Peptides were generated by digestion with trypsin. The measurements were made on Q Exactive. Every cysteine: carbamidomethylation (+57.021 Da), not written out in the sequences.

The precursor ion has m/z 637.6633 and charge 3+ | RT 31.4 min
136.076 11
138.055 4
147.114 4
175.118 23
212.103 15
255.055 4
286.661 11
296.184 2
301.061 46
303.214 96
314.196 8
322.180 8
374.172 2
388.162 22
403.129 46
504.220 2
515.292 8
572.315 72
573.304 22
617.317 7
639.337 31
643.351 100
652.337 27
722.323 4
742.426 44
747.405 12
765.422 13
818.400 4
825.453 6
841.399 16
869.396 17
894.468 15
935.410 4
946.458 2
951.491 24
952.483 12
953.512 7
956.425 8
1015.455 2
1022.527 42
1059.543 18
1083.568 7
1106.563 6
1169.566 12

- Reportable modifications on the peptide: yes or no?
  Yes. Modification(s): oxidation on M11.

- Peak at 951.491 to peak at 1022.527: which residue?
  gap=71.036; residue=alanine (A); residue mass=71.037

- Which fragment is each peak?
  175.12 = y_1 +R | 303.21 = y_2 +K | 515.29 = y_4 +PD | 572.32 = y_5 +G | 286.66 = y_5++ | 643.35 = y_6 +A | 322.18 = y_6++ | 742.43 = y_7 +V | 652.34 = b_6 | 765.42 = b_7 +I | 894.47 = b_8 +E | 951.49 = b_9 +G | 1022.53 = b_10 +A | 1169.57 = b_11 +M[Oxidation] | 825.45 = y_8-CH4SO | 953.51 = y_10-CH4SO | 747.41 = b_7-H2O | 212.10 = internal PN

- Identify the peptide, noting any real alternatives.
  KPNPNTIEGAM[Oxidation]VAGPDKR 0.99

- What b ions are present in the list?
  b6, b7, b8, b9, b10 and b11.

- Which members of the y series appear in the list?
  y1, y2, y4, y5, y6 and y7.

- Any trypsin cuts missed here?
  1, located after K17.